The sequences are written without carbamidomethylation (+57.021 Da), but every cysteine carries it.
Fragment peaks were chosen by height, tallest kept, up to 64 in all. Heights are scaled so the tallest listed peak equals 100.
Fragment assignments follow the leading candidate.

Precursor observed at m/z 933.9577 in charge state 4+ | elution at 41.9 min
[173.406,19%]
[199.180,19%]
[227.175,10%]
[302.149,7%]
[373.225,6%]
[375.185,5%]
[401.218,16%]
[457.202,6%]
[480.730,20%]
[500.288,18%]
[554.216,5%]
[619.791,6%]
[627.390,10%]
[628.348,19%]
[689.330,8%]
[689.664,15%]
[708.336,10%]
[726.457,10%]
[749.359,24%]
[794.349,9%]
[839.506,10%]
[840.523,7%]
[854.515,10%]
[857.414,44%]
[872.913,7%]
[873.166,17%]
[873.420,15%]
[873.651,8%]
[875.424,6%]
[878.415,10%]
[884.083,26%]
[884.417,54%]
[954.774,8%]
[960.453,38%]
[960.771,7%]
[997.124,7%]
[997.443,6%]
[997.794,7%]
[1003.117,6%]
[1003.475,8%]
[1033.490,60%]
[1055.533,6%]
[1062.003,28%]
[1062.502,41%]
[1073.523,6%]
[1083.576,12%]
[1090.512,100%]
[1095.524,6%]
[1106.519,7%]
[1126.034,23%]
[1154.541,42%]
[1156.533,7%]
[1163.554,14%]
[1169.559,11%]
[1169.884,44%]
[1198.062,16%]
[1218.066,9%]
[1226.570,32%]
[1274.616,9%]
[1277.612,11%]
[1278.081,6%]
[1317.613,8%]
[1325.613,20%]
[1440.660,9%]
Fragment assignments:
- a2, 199.180
- b2, 227.175
- PGF internal, 302.149
- y6(2+), 375.185
- PGFV internal, 401.218
- y8(2+), 480.730
- PGFVV internal, 500.288
- b6, 627.390
- PGFVVQ internal, 628.348
- y17(3+), 689.330
- y17(3+) isotope, 689.664
- y18(3+), 708.336
- b7, 726.457
- y6, 749.359
- b8, 854.515
- y25(3+), 884.083
- y25(3+) isotope, 884.417
- y8, 960.453
- y29(3+), 1003.117
- y17(2+), 1033.490
- y9-H2O, 1055.533
- y18(2+), 1062.003
- y18(2+) isotope, 1062.502
- b11, 1083.576
- y19(2+), 1090.512
- y20(2+), 1126.034
- y21(2+), 1154.541
- y34(3+), 1169.559
- y34(3+) isotope, 1169.884
- y22(2+), 1198.062
- y23-NH3(2+), 1218.066
- y23(2+), 1226.570
- y11, 1317.613
- y25(2+), 1325.613
Putative IDs:
#1 IIPGFVVQGGDPTGSGAGGPGYQFRDELPNPGEYQR [good]
PTMs: none | Formula: C166H246N46O53 | Error: +1.3 ppm | Explained intensity: 73% | Protein: Peptidyl-prolyl cis-trans isomerase (ppiB, A0A0D8FWD5) | Taxon: Ferrimicrobium acidiphilum | Measured neutral mass: 3731.802 Da | Residues the ladder does not order: P3-V6, G9-D11, P12-T13, P20-R25, D26-L28, P29-N30, P31-R36

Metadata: Sample species: Ferrimicrobium acidiphilum DSM 19497. Cleavage enzyme: trypsin. Spectra were acquired by HCD fragmentation; the instrument was Orbitrap Fusion.